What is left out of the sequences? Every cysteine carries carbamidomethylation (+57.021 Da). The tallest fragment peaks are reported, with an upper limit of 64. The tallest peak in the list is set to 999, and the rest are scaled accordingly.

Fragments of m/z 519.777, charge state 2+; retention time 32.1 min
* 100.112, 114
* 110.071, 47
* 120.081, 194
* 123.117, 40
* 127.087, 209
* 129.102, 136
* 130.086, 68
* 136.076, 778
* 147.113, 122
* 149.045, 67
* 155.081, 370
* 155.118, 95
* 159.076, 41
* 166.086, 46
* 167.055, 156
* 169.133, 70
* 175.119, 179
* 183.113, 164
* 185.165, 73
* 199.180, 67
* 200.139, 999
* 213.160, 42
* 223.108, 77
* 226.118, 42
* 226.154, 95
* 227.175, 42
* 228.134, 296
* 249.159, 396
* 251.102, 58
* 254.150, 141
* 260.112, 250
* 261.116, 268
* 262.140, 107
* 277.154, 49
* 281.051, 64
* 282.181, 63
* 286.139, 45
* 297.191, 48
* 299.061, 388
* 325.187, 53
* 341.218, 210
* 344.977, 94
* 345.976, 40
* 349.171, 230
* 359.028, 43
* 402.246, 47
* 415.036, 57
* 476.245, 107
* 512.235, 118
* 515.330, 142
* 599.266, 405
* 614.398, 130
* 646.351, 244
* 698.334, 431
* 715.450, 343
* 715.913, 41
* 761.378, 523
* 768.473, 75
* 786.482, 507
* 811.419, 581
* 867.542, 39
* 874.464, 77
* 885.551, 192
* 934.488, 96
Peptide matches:
1. NLLVSYSDK: 99%
Chemical formula: C46H75N11O16 | Theoretical neutral mass: 1037.5393 Da | Protein's organism: Mycobacterium tuberculosis | Precursor neutral mass: 1037.539 Da | Stretches of unproven order: N1-L2
Ion assignments: y1-H2O = 129.102 | y1-NH3 = 130.086 | Imm-Y = 136.076 | y1 = 147.113 | a2 = 200.139 | b2 = 228.134 | y2 = 262.140 | b3 = 341.218 | y3 = 349.171 | y4 = 512.235 | y5 = 599.266 | y6 = 698.334 | y7 = 811.419
Further peaks fit a co-eluting peptide: GPVATVLVQR/2 at m/z 520.32, with b2 = 155.081 | y1 = 175.119 | b3 = 254.150 | b4 = 325.187 | y3 = 402.246 | y4 = 515.330 | y5 = 614.398 | y6 = 715.450 | y7 = 786.482 | y8 = 885.551

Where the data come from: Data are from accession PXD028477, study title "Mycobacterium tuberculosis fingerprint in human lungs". The study's record names Homo sapiens and Mycobacterium tuberculosis H37Rv. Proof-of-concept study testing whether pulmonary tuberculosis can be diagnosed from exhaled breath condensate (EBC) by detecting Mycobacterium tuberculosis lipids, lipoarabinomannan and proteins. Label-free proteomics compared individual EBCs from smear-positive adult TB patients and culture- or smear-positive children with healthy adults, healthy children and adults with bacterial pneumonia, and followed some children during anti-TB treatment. The sample: material: exhaled breath condensate; extract: total protein, trypsin digest. For digestion, trypsin was used. Spectra were acquired on Q Exactive HF-X.